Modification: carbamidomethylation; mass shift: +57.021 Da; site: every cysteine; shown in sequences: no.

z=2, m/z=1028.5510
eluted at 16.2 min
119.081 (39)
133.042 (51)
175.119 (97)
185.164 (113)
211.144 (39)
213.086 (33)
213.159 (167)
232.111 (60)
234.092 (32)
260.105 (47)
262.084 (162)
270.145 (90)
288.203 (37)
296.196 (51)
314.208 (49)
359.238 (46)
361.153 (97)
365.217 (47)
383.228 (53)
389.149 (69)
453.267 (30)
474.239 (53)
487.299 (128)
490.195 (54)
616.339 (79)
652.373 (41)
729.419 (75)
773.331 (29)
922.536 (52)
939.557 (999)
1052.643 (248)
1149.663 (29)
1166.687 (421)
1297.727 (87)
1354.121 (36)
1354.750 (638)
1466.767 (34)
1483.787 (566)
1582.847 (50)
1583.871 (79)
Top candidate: VLTCVEGMNLPLLEQAIR [confident]
Formula: C89H154N24O27S2; Calculated mass: 2055.0857 Da; Error: +0.9 ppm; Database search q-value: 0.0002; Precursor neutral mass: 2055.087 Da; Residues the ladder does not order: V1-L2, P11-L12
Fragment annotation: 133.042 imm C(cam), 175.119 y1, 185.164 a2, 211.144 int LP, 213.159 b2, 232.111 int CV-CO, 234.092 int TC-CO, 260.105 int CV, 262.084 int TC, 288.203 y2, 296.196 b3-H2O, 314.208 b3, 359.238 y3, 361.153 int TCV, 389.149 int CVE, 453.267 int PLLE, 474.239 b4, 487.299 y4, 490.195 int TCVE, 616.339 y5, 729.419 y6, 922.536 y8-NH3, 939.557 y8, 1052.643 y9, 1149.663 y10-NH3, 1166.687 y10, 1297.727 y11, 1354.750 y12, 1466.767 y13-NH3, 1483.787 y13, 1582.847 y14

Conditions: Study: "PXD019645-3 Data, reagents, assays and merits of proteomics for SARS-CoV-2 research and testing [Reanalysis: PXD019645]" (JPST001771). Sample conditions: material: cells. Digestion was done with trypsin. Spectra from Orbitrap Fusion Lumos.